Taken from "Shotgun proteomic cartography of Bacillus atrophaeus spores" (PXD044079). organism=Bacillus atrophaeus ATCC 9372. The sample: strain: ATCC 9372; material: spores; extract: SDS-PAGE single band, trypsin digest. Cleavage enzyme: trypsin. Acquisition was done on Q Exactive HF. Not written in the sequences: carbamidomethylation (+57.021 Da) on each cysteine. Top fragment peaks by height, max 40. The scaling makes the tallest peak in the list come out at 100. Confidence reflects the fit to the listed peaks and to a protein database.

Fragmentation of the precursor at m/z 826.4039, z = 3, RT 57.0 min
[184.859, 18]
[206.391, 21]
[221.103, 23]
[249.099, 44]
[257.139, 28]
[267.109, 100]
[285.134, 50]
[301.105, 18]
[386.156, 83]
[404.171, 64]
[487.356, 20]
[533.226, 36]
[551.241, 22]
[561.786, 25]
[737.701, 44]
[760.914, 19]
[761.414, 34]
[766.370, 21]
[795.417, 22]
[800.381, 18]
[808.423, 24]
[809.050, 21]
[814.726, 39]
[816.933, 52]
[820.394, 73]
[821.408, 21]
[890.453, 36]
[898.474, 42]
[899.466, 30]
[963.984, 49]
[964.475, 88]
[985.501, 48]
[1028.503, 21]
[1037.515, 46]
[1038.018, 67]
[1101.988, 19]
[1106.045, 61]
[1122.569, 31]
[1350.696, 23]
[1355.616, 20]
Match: EHHFFTLTNLDHSHGTGATNLK
Est. probability: 90%
Lower-ranked matches: n/a
Mods: none
Explained intensity: 69%
Backbone bonds with an ion: 9 of 21
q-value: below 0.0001
Taxon: Bacillus atrophaeus
Neutral mass: 2476.190 Da
Fragment assignments:
- 249.099: b2-H2O
- 257.139: int. HF-CO
- 267.109: b2
- 285.134: int. HF
- 386.156: b3-H2O
- 404.171: b3
- 533.226: b4-H2O
- 551.241: b4
- 561.786: y11++
- 737.701: y20+++
- 761.414: y8
- 820.394: parent-H2O+++
- 890.453: y17++
- 898.474: y9
- 963.984: y18++
- 985.501: y10
- 1028.503: y19-H2O++
- 1037.515: y19++
- 1038.018: y19++ iso1
- 1106.045: y20++
- 1122.569: y11
- 1350.696: y13
- 1355.616: b11